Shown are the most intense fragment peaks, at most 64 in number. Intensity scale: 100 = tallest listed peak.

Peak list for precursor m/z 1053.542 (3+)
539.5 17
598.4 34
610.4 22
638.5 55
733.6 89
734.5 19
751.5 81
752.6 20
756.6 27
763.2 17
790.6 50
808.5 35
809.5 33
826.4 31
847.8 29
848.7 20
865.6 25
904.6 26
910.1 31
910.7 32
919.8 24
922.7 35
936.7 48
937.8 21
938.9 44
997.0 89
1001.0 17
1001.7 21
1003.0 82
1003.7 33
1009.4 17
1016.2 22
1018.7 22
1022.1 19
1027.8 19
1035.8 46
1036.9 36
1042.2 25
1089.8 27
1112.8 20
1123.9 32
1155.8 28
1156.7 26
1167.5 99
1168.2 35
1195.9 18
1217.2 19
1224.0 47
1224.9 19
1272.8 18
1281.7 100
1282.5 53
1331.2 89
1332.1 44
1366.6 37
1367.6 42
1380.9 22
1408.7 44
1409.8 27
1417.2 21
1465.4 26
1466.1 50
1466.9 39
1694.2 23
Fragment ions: 733.6 y12²⁺; 938.9 y16²⁺; 1003.0 y17²⁺; 1123.9 y19²⁺; 1167.5 y20²⁺; 1224.0 y21²⁺; 1331.2 y23²⁺; 1417.2 y25²⁺; 598.4 b6; 826.4 b8; 1042.2 b10; 1155.8 b11; 1380.9 b13; 847.8 b16²⁺; 1217.2 b23-H2O²⁺; 1366.6 y24²⁺ or b25-H2O²⁺
Proposed peptide: DPNTAVDISEIKPVTLPTDEDSILE[+57.0215]YVK (unlikely, 35%); alternatively DPNTAVDISEIKPVTLPTDE[+57.0215]DSILEYVK (unlikely, 10%); alternatively DPNTAVDISEIKPVTLPTDED[+57.0215]SILEYVK (unlikely, 10%); alternatively DPNTAVDISEIKPVTLPTD[+57.0215]EDSILEYVK (unlikely, 10%)
Precursor neutral mass: 3157.604 Da

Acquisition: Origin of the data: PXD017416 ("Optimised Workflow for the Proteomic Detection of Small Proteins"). The sample analysed here came from Bacillus subtilis subsp. subtilis str. 168. Recorded for this sample: strain: 168 trp+; material: cells (intracellular proteins); extract: Lys-C digest; method: LTQ Orbitrap Elite, CID. Fragmented by CID. Low-resolution MS/MS; allow 0.5 m/z on fragment masses.